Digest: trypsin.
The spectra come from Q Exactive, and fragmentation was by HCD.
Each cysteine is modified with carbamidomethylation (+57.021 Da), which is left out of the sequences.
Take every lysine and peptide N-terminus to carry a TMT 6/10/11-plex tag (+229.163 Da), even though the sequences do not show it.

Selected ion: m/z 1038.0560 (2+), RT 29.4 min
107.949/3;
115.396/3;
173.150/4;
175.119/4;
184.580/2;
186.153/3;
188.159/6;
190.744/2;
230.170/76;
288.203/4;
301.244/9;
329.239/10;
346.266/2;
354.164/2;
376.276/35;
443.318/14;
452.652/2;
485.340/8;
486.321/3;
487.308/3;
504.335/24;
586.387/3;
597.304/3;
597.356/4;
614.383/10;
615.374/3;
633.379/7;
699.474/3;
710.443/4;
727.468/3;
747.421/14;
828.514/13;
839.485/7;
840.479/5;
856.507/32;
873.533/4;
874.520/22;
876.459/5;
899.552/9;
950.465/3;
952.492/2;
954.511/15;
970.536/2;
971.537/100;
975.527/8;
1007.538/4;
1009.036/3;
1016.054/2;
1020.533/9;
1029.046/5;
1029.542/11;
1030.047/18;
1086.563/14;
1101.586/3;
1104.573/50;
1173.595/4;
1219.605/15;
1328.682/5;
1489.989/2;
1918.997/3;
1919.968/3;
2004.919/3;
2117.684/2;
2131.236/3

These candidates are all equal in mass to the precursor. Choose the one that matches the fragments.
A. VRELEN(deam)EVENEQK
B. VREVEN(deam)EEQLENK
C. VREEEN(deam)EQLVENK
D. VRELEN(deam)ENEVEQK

VRELEN(deam)EVENEQK, labeled A. Matches (b and y ions) = 15 for A, 5 for B, 4 for C and 12 for D.

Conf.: 99%
Matched peaks:
230.170	intact tag
301.244	a1
329.239	b1
376.276	y1
485.340	b2
486.321	y2-H2O
487.308	y2-NH3
504.335	y2
586.387	a3
597.356	b3-NH3
614.383	b3
633.379	y3
699.474	a4
710.443	b4-NH3
727.468	b4
747.421	y4
828.514	a5
839.485	b5-NH3
856.507	b5
876.459	y5
954.511	b6-NH3
971.537	b6
975.527	y6
1029.046	precursor-H2O^2
1029.542	precursor-NH3^2
1030.047	precursor-NH3^2 isotope
1086.563	y7-H2O
1104.573	y7
1219.605	y8
1328.682	b9